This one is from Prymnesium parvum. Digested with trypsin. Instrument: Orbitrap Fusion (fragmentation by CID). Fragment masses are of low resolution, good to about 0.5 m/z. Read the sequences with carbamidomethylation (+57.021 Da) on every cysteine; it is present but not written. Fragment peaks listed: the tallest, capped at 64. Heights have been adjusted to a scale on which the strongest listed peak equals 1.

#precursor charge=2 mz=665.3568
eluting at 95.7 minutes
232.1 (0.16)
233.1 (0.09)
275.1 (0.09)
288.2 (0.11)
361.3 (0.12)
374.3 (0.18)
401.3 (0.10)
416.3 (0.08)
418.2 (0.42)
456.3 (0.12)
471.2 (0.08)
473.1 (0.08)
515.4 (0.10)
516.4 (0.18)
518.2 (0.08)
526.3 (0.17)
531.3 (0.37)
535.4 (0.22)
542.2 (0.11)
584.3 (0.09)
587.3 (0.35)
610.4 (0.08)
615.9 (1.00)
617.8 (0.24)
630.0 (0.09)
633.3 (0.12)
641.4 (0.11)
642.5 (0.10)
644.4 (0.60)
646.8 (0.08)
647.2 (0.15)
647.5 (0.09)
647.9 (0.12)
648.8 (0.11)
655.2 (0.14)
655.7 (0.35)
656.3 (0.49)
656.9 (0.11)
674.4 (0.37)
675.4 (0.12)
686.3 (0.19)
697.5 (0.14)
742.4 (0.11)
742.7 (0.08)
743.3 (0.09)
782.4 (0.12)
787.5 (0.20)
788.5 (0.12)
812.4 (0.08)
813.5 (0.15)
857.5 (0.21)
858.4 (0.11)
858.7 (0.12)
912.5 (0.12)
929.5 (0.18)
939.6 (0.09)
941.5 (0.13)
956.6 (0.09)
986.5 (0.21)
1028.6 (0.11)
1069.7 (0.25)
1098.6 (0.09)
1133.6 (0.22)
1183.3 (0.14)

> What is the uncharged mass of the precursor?
First m/z − 1.00728, then × 2: 1328.699 Da.

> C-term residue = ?
R, that is, arginine.

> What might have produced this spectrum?
VPFENVLLGEGR (firm)

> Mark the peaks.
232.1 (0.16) y2
233.1 (0.09) ?
275.1 (0.09) ?
288.2 (0.11) ?
361.3 (0.12) y3
374.3 (0.18) ?
401.3 (0.10) ?
416.3 (0.08) ?
418.2 (0.42) y4
456.3 (0.12) ?
471.2 (0.08) ?
473.1 (0.08) b4
515.4 (0.10) ?
516.4 (0.18) ?
518.2 (0.08) ?
526.3 (0.17) ?
531.3 (0.37) y5
535.4 (0.22) ?
542.2 (0.11) ?
584.3 (0.09) ?
587.3 (0.35) b5
610.4 (0.08) ?
615.9 (1.00) y11^2+
617.8 (0.24) ?
630.0 (0.09) ?
633.3 (0.12) ?
641.4 (0.11) ?
642.5 (0.10) ?
644.4 (0.60) y6
646.8 (0.08) ?
647.2 (0.15) ?
647.5 (0.09) ?
647.9 (0.12) ?
648.8 (0.11) ?
655.2 (0.14) ?
655.7 (0.35) ?
656.3 (0.49) prec-H2O^2+
656.9 (0.11) ?
674.4 (0.37) ?
675.4 (0.12) ?
686.3 (0.19) b6
697.5 (0.14) ?
742.4 (0.11) ?
742.7 (0.08) ?
743.3 (0.09) ?
782.4 (0.12) b7-NH3
787.5 (0.20) ?
788.5 (0.12) ?
812.4 (0.08) ?
813.5 (0.15) ?
857.5 (0.21) y8
858.4 (0.11) y8 isotope
858.7 (0.12) ?
912.5 (0.12) b8
929.5 (0.18) ?
939.6 (0.09) ?
941.5 (0.13) a9
956.6 (0.09) ?
986.5 (0.21) y9
1028.6 (0.11) ?
1069.7 (0.25) ?
1098.6 (0.09) b10
1133.6 (0.22) y10
1183.3 (0.14) ?

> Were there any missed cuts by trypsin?
There are none.

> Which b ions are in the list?
b4, b5, b6, b8 and b10.